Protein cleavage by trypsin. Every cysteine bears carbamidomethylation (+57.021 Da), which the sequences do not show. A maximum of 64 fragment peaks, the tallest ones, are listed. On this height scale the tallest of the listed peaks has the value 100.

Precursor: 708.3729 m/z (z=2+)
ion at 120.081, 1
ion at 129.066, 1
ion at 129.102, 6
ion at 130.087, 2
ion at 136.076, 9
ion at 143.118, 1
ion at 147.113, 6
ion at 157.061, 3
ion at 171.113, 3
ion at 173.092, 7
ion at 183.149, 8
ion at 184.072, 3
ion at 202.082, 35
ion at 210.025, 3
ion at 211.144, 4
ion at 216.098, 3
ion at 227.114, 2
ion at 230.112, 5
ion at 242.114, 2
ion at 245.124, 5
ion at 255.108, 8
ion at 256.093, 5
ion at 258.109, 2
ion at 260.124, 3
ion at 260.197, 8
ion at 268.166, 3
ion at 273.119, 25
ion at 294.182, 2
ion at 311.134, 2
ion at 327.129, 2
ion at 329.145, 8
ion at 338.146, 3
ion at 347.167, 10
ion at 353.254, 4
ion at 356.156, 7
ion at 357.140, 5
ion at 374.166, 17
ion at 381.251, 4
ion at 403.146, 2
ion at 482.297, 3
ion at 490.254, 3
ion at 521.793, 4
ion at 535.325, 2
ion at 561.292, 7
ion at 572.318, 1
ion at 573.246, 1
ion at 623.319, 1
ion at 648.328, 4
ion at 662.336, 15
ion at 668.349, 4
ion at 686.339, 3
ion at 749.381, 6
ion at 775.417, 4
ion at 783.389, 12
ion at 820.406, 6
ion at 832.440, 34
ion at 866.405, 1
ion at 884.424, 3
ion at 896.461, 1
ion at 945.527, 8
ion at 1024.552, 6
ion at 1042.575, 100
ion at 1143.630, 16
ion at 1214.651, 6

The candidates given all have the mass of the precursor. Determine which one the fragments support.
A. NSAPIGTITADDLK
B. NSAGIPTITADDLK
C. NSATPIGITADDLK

Pick C, NSATPIGITADDLK.

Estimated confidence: 0.99
Ion assignments:
129.102: y1-H2O
130.087: y1-NH3
143.118: internal IG-CO
147.113: y1
171.113: internal IG
173.092: internal AT
183.149: internal PI-CO
184.072: b2-H2O
202.082: b2
211.144: internal PI
242.114: internal SAT-H2O
245.124: a3
255.108: b3-H2O
256.093: b3-NH3
260.124: internal SAT
260.197: y2
268.166: internal PIG
273.119: b3
356.156: b4-H2O
357.140: b4-NH3
374.166: b4
381.251: internal PIGI
403.146: internal TADD
482.297: internal PIGIT
490.254: y4
521.793: y10++
561.292: y5
572.318: y11++
623.319: b7-H2O
662.336: y6
775.417: y7
832.440: y8
945.527: y9
1042.575: y10
1143.630: y11
1214.651: y12